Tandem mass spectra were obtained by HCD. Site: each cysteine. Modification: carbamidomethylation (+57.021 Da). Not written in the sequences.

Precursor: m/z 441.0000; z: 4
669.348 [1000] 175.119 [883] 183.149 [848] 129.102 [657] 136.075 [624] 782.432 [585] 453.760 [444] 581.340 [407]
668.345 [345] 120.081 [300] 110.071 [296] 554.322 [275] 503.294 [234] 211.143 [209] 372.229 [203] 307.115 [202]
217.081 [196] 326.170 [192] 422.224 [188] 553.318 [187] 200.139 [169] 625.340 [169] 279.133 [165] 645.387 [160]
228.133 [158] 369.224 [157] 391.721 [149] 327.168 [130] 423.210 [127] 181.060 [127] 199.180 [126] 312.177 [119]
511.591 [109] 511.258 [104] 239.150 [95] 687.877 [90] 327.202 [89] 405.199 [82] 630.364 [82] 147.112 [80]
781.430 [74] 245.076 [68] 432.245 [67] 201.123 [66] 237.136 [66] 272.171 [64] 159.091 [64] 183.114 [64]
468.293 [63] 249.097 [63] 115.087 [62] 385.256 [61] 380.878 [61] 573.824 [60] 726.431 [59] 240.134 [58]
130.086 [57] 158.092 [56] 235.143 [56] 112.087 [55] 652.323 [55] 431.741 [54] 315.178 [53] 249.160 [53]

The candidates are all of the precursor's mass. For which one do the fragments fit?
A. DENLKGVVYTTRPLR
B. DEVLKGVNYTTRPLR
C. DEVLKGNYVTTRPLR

DENLKGVVYTTRPLR, listed as A.

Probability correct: 90%
Assigned peaks:
112.09,Imm-R-17
136.08,Imm-Y
158.09,y1-17
175.12,y1
217.08,a2
245.08,b2
372.23,y6^2
385.26,y3
453.76,y7^2
468.29,y12^3
503.29,y8^2
581.34,y10^2
645.39,y11^2
726.43,y6-17